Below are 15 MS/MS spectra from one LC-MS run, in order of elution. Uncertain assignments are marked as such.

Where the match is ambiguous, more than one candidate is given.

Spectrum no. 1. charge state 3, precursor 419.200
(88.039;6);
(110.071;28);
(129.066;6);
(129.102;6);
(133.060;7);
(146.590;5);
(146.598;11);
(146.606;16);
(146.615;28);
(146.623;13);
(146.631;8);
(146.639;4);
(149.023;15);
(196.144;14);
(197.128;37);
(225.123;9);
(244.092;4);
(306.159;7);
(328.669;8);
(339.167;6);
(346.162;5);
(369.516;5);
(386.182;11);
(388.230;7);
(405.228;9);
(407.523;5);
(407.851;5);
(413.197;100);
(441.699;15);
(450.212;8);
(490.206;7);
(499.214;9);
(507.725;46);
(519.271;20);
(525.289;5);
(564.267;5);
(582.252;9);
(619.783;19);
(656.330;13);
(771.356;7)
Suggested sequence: QLDQDHNVRM
Assignment confidence: very strong, 99%
Runners-up: n/a
Calculated monoisotopic mass: 1254.5775 Da | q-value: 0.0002 | Order not shown by the fragments: R9-M10
Assignments:
  306.16 y(2)
  405.23 y(3)
  519.27 y(4)
  656.33 y(5)
  328.67 y(5)++
  771.36 y(6)
  386.18 y(6)++
  450.21 y(7)++
  507.73 y(8)++
  564.27 y(9)++
  441.70 y(7)-NH3++
  499.21 y(8)-NH3++
  225.12 b(2)-NH3
  339.17 b(3)-H2O
  582.25 b(5)-H2O
  413.20 p-H2O+++
  244.09 DQ internal
  88.04 imm. D
  110.07 imm. H

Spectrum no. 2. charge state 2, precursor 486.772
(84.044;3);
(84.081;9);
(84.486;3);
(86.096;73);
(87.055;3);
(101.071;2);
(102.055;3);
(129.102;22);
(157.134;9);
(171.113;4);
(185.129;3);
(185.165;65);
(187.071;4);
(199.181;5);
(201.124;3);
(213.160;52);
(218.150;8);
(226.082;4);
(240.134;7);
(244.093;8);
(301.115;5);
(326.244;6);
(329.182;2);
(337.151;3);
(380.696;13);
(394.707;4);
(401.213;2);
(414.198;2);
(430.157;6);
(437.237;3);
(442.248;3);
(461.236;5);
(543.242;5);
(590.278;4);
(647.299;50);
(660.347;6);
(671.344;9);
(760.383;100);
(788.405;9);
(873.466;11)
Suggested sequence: VLIGENEKA
Assignment confidence: very strong, 99%
Runners-up: n/a
Calculated monoisotopic mass: 971.5288 Da | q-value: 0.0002 | Order not shown by the fragments: N6-E7
Assignments:
  218.15 y(2)
  461.24 y(4)
  590.28 y(5)
  647.30 y(6)
  760.38 y(7)
  380.70 y(7)++
  873.47 y(8)
  437.24 y(8)++
  213.16 b(2)
  326.24 b(3)
  442.25 b(8)++
  201.12 y(2)-NH3
  329.18 y(3)-H2O
  185.17 a(2)
  171.11 IG internal
  187.07 GE internal
  226.08 EN-H2O internal
  244.09 EN internal
  301.12 GEN internal
  414.20 IGEN internal
  430.16 GENE internal
  84.04 imm. E-H2O
  84.08 imm. K-NH3
  86.10 imm. L/I
  87.06 imm. N
  102.06 imm. E

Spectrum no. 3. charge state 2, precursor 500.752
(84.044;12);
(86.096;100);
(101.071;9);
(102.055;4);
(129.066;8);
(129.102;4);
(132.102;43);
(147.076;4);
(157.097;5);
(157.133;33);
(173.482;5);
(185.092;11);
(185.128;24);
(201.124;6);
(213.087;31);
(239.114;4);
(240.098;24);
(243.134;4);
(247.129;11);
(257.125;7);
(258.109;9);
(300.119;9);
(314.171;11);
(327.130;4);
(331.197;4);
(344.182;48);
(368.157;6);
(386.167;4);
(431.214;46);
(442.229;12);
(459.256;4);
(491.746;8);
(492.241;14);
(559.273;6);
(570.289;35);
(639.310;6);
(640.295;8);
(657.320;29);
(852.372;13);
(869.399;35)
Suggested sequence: ALEQQSPDI
Assignment confidence: very strong, 99%
Runners-up: n/a
Calculated monoisotopic mass: 999.4873 Da | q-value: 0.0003 | Order not shown by the fragments: A1-L2
Assignments:
  132.10 y(1)
  247.13 y(2)
  344.18 y(3)
  431.21 y(4)
  559.27 y(5)
  185.13 b(2)
  314.17 b(3)
  442.23 b(4)
  570.29 b(5)
  657.32 b(6)
  869.40 b(8)
  639.31 b(6)-H2O
  640.30 b(6)-NH3
  852.37 b(8)-NH3
  157.13 a(2)
  491.75 p-H2O++
  492.24 p-NH3++
  157.10 SP-CO internal
  185.09 SP internal
  213.09 PD internal
  240.10 EQ-H2O internal
  243.13 LE internal
  257.13 QQ internal
  258.11 EQ internal
  300.12 SPD internal
  368.16 EQQ-H2O internal
  386.17 EQQ internal
  84.04 imm. E-H2O
  86.10 imm. L/I
  101.07 imm. Q
  102.06 imm. E

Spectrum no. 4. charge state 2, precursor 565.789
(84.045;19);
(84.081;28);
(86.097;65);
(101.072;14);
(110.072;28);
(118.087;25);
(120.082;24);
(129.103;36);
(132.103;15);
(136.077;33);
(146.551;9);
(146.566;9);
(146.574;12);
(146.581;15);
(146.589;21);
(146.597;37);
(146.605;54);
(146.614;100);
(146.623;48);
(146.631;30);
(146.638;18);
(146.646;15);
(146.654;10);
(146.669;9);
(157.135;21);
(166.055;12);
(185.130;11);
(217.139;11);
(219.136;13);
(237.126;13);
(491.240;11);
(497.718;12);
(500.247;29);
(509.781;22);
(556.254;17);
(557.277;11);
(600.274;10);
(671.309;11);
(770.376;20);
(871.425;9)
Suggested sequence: MLM[Oxidation]AHAVTQL
Assignment confidence: moderate, 70%
Runners-up: M[Oxidation]LMAHAVTQL, very weak, 30%
The fragments leave the site open.
Assignments under the best match:
  132.10 y(1)
  600.27 b(5)
  671.31 b(6)
  770.38 b(7)
  871.43 b(8)
  500.25 b(9)++
  491.24 b(9)-H2O++
  217.14 a(2)
  557.28 p-NH3++
  84.05 imm. Q-NH3
  86.10 imm. L/I
  101.07 imm. Q
  110.07 imm. H

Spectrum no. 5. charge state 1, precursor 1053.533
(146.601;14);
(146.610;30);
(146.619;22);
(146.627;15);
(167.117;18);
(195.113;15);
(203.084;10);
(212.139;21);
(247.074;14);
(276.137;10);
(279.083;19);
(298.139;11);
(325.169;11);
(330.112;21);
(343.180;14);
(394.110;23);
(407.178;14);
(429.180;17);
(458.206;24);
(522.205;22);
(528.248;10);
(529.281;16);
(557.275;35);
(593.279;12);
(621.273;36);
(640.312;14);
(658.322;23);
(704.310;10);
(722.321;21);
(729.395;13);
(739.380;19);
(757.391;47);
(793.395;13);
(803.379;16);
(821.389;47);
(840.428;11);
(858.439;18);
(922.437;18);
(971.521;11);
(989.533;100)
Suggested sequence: KM[Oxidation]MDVTVTI
Assignment confidence: strong, 90%
Runners-up: KMM[Oxidation]DVTVTI, very weak, 5%
The fragments leave the site open.
Calculated monoisotopic mass: 1052.5246 Da | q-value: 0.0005 | Order not shown by the fragments: K1-M2
Assignments under the best match:
  276.14 b(2)
  407.18 b(3)
  522.21 b(4)
  621.27 b(5)
  722.32 b(6)
  821.39 b(7)
  922.44 b(8)
  212.14 b(2)-CH4SO
  343.18 b(3)-CH4SO
  458.21 b(4)-CH4SO
  557.28 b(5)-CH4SO
  658.32 b(6)-CH4SO
  704.31 b(6)-H2O
  757.39 b(7)-CH4SO
  803.38 b(7)-H2O
  858.44 b(8)-CH4SO
  593.28 a(5)
  793.40 a(7)
  989.53 p-CH4SO
  394.11 M[Oxidation]MD internal

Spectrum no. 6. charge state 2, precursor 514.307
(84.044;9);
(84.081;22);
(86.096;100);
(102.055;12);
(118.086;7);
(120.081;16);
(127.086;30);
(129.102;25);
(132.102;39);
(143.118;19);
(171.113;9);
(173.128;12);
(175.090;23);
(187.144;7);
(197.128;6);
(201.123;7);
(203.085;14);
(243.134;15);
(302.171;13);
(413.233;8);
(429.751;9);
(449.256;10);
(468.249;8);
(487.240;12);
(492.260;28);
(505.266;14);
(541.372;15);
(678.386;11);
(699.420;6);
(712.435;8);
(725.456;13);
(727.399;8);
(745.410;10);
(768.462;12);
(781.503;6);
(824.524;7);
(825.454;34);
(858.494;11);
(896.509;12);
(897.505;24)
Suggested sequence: KLVSLPEEI
Assignment confidence: weak, 55%
Runners-up: KLVSIPEEI, very weak, 35%
The I/L forms fit the peaks equally well.
Assignments under the best match:
  132.10 y(1)
  487.24 y(4)
  541.37 b(5)
  896.51 b(8)
  243.13 y(2)-H2O
  84.04 imm. E-H2O
  84.08 imm. K-NH3
  86.10 imm. L/I
  102.06 imm. E

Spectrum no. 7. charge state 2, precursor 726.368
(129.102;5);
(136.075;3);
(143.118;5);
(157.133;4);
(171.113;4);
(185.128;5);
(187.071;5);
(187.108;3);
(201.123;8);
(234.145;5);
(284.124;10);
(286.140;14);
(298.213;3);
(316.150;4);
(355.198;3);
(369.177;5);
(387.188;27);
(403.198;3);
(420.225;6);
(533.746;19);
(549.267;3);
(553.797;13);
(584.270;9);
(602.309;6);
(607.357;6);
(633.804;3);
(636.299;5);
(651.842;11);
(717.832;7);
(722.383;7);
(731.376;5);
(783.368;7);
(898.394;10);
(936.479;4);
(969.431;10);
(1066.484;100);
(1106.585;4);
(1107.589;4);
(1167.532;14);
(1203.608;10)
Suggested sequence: ALIYMEPEKQVM
Assignment confidence: strong, 90%
Runners-up: n/a
Calculated monoisotopic mass: 1450.7200 Da | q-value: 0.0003 | Order not shown by the fragments: A1-L2, Y4-E6, P7-Q10
Assignments:
  731.38 y(6)
  185.13 b(2)
  298.21 b(3)
  1203.61 b(10)
  602.31 b(10)++
  651.84 b(11)++
  157.13 a(2)
  136.08 imm. Y

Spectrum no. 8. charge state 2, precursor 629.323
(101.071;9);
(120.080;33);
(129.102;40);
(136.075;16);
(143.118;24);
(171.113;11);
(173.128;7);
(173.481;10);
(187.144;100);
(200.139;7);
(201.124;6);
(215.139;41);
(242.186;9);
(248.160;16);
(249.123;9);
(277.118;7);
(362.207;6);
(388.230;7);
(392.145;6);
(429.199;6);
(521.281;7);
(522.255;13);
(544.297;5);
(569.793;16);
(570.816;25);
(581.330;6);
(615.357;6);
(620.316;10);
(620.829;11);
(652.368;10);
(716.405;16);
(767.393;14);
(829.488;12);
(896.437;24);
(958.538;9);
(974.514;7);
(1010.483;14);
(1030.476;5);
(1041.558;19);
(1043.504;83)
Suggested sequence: TLFEDAGYLKT
Assignment confidence: very strong, 99%
Runners-up: n/a
Calculated monoisotopic mass: 1256.6289 Da | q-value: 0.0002 | Order not shown by the fragments: T1-L2, G7-L9
Assignments:
  248.16 y(2)
  581.33 y(5)
  652.37 y(6)
  767.39 y(7)
  896.44 y(8)
  1043.50 y(9)
  522.26 y(9)++
  215.14 b(2)
  362.21 b(3)
  1010.48 b(9)
  569.79 b(10)++
  187.14 a(2)
  620.32 p-H2O++
  242.19 LK internal
  249.12 FE-CO internal
  277.12 FE internal
  392.15 FED internal
  120.08 imm. F
  136.08 imm. Y
Probable co-eluting peptide: GLEELTNIRNV/2 at m/z 629.34, with b(2) 171.11, y(3) 388.23, b(4) 429.20, y(5) 615.36, y(6) 716.41, y(7) 829.49, y(8) 958.54

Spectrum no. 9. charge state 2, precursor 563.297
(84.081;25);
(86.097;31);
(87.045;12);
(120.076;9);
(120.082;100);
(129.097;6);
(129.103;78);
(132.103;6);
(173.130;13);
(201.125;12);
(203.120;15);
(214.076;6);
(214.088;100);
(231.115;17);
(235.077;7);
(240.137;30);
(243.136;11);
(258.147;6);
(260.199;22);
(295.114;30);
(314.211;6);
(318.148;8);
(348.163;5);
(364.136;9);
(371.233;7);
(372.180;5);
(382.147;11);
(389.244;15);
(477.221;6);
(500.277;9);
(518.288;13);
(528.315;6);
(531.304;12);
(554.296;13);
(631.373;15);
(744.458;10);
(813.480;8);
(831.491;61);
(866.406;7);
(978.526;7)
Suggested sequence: FM[Oxidation]SLLEEKL
Assignment confidence: very strong, 99%
Runners-up: n/a
Calculated monoisotopic mass: 1124.5787 Da | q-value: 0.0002 | Order not shown by the fragments: none
Assignments:
  132.10 y(1)
  260.20 y(2)
  389.24 y(3)
  518.29 y(4)
  631.37 y(5)
  744.46 y(6)
  831.49 y(7)
  978.53 y(8)
  295.11 b(2)
  382.15 b(3)
  866.41 b(7)
  371.23 y(3)-H2O
  500.28 y(4)-H2O
  813.48 y(7)-H2O
  231.12 b(2)-CH4SO
  318.15 b(3)-CH4SO
  364.14 b(3)-H2O
  477.22 b(4)-H2O
  531.30 p-CH4SO++
  554.30 p-H2O++
  173.13 SL-CO internal
  201.13 SL internal
  235.08 M[Oxidation]S internal
  240.14 EK-H2O internal
  243.14 LE internal
  258.15 EK internal
  314.21 SLL internal
  348.16 M[Oxidation]SL internal
  372.18 LEE internal
  84.08 imm. K-NH3
  86.10 imm. L/I
  120.08 imm. F

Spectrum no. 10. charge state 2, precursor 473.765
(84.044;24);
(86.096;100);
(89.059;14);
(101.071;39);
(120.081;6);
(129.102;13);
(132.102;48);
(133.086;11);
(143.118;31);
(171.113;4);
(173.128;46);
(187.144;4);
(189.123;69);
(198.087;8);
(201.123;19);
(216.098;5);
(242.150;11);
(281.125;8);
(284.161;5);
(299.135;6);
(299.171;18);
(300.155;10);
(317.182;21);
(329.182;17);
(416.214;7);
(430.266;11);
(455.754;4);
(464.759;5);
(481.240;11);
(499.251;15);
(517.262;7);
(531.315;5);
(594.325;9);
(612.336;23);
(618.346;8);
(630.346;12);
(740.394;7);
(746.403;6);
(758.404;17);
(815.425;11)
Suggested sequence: SLQSTIQGL
Assignment confidence: very strong, 99%
Runners-up: n/a
Calculated monoisotopic mass: 945.5131 Da | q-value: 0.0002 | Order not shown by the fragments: S1-L2
Assignments:
  132.10 y(1)
  189.12 y(2)
  317.18 y(3)
  430.27 y(4)
  531.32 y(5)
  618.35 y(6)
  746.40 y(7)
  201.12 b(2)
  329.18 b(3)
  416.21 b(4)
  517.26 b(5)
  630.35 b(6)
  758.40 b(7)
  815.43 b(8)
  171.11 y(2)-H2O
  299.17 y(3)-H2O
  300.16 y(3)-NH3
  499.25 b(5)-H2O
  612.34 b(6)-H2O
  740.39 b(7)-H2O
  173.13 a(2)
  464.76 p-H2O++
  198.09 QS-H2O internal
  216.10 QS internal
  242.15 LQ internal
  84.04 imm. Q-NH3
  86.10 imm. L/I
  101.07 imm. Q

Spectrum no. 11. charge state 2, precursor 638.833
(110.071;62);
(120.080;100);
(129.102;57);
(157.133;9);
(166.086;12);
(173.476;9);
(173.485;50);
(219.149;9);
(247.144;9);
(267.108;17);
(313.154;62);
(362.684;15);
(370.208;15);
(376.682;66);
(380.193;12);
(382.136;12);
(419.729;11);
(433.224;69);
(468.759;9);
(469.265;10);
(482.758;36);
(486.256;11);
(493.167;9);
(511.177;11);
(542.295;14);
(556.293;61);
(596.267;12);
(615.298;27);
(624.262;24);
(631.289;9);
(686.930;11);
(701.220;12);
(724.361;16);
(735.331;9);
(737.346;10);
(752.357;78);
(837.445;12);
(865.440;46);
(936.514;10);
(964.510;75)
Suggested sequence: KLEDEHLVFF
Assignment confidence: very strong, 99%
Runners-up: n/a
Calculated monoisotopic mass: 1275.6499 Da | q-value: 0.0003 | Order not shown by the fragments: K1-D4
Assignments:
  166.09 y(1)
  313.15 y(2)
  486.26 b(4)
  615.30 b(5)
  752.36 b(6)
  376.68 b(6)++
  865.44 b(7)
  433.22 b(7)++
  964.51 b(8)
  482.76 b(8)++
  556.29 b(9)++
  735.33 b(6)-NH3
  724.36 a(6)
  837.45 a(7)
  936.51 a(8)
  219.15 VF-CO internal
  247.14 VF internal
  267.11 EH internal
  380.19 EHL internal
  382.14 DEH internal
  511.18 EDEH internal
  110.07 imm. H
  120.08 imm. F

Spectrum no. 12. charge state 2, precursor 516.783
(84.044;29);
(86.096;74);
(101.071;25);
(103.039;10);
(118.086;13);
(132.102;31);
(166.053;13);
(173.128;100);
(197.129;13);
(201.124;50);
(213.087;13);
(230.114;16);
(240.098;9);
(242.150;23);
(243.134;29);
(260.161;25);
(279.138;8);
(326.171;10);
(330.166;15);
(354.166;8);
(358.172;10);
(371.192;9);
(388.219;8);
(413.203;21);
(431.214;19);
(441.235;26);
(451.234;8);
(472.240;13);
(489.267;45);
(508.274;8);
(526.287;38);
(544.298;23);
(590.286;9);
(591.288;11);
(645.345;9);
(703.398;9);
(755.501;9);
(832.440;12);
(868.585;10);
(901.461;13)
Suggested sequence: SLETITQQL
Assignment confidence: very strong, 99%
Runners-up: n/a
Calculated monoisotopic mass: 1031.5499 Da | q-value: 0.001 | Order not shown by the fragments: S1-L2
Assignments:
  132.10 y(1)
  260.16 y(2)
  388.22 y(3)
  489.27 y(4)
  703.40 y(6)
  832.44 y(7)
  201.12 b(2)
  330.17 b(3)
  431.21 b(4)
  544.30 b(5)
  645.35 b(6)
  901.46 b(8)
  242.15 y(2)-H2O
  243.13 y(2)-NH3
  371.19 y(3)-NH3
  472.24 y(4)-NH3
  413.20 b(4)-H2O
  526.29 b(5)-H2O
  173.13 a(2)
  508.27 p-NH3++
  230.11 TQ internal
  358.17 TQQ internal
  84.04 imm. E-H2O
  86.10 imm. L/I
  101.07 imm. Q

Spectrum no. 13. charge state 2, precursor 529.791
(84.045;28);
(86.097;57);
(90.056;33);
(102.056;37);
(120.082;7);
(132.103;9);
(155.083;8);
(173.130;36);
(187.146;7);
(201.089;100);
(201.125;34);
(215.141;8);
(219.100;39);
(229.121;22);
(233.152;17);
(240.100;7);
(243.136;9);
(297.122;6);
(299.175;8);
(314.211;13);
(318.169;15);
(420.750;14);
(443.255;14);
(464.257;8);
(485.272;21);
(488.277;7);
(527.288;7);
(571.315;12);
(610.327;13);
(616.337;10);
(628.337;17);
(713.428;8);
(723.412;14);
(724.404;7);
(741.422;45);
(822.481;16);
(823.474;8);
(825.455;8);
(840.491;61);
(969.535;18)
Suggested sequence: SLLEQGLVEA
Assignment confidence: very strong, 99%
Runners-up: n/a
Calculated monoisotopic mass: 1057.5655 Da | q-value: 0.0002 | Order not shown by the fragments: S1-L2
Assignments:
  90.06 y(1)
  219.10 y(2)
  318.17 y(3)
  488.28 y(5)
  616.34 y(6)
  201.13 b(2)
  314.21 b(3)
  443.26 b(4)
  571.32 b(5)
  628.34 b(6)
  741.42 b(7)
  840.49 b(8)
  969.54 b(9)
  201.09 y(2)-H2O
  610.33 b(6)-H2O
  723.41 b(7)-H2O
  822.48 b(8)-H2O
  173.13 a(2)
  713.43 a(7)
  215.14 LE-CO internal
  229.12 VE internal
  243.14 LE internal
  299.18 QGL internal
  84.05 imm. E-H2O
  86.10 imm. L/I
  102.06 imm. E

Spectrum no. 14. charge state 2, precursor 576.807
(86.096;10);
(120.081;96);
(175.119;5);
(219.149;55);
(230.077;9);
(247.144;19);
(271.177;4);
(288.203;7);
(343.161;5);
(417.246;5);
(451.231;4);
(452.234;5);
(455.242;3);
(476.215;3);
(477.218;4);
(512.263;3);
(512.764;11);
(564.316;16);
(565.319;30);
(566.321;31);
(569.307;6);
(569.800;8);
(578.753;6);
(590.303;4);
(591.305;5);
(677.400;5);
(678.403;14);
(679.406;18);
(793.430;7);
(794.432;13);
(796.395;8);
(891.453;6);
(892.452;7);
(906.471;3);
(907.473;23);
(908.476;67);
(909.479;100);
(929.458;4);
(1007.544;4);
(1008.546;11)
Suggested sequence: FVNDIFERI
Assignment confidence: very strong, 99%
Runners-up: n/a
Calculated monoisotopic mass: 1151.5975 Da | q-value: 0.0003 | Order not shown by the fragments: F1-V2, N3-D4, R8-I9
Assignments:
  288.20 y(2)
  417.25 y(3)
  564.32 y(4)
  677.40 y(5)
  906.47 y(7)
  247.14 b(2)
  476.22 b(4)
  271.18 y(2)-NH3
  219.15 a(2)
  343.16 NDI internal
  86.10 imm. L/I
  120.08 imm. F

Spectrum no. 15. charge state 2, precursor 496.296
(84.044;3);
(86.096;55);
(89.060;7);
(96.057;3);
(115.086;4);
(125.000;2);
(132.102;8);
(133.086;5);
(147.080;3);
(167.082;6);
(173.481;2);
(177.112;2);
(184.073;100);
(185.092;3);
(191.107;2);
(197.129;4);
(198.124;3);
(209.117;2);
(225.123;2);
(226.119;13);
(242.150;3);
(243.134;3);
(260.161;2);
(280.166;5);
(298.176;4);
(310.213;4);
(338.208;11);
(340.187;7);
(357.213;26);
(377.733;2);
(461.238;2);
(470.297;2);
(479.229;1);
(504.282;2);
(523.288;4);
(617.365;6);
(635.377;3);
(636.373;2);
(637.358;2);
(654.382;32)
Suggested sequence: [Gln->pyro-Glu]-QLLPSIPQL
Assignment confidence: very strong, 99%
Runners-up: n/a
Calculated monoisotopic mass: 990.5750 Da | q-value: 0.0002 | Order not shown by the fragments: Q1-L2, P4-S5
Assignments:
  132.10 y(1)
  260.16 y(2)
  357.21 y(3)
  470.30 y(4)
  654.38 y(6)
  225.12 b(2)
  338.21 b(3)
  635.38 b(6)
  242.15 y(2)-H2O
  243.13 y(2)-NH3
  340.19 y(3)-NH3
  636.37 y(6)-H2O
  637.36 y(6)-NH3
  504.28 b(5)-H2O
  617.37 b(6)-H2O
  84.04 a(1)
  197.13 a(2)
  310.21 a(3)
  167.08 PS-H2O internal
  185.09 PS internal
  198.12 PQ-CO internal
  226.12 PQ internal
  280.17 LPS-H2O internal
  298.18 LPS internal
  523.29 PSIPQ internal
  86.10 imm. L/I

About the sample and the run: Sample source (organism): Homo sapiens. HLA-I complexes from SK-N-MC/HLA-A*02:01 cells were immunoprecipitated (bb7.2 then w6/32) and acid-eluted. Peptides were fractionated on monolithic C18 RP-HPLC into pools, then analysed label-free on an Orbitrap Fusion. Conditions of this sample: run type: fraction series; strain: SK-N-MC expressing HLA-A*02:01; material: cells; health: Ewing sarcoma; treatment: interferon gamma; dose: 100 IU/mL; time: 24 h; extract: HLA class I peptides (bb7.2 immunoprecipitation); fraction: 2. Enzyme field: none; sample not digested. These are HCD spectra acquired on Orbitrap Fusion.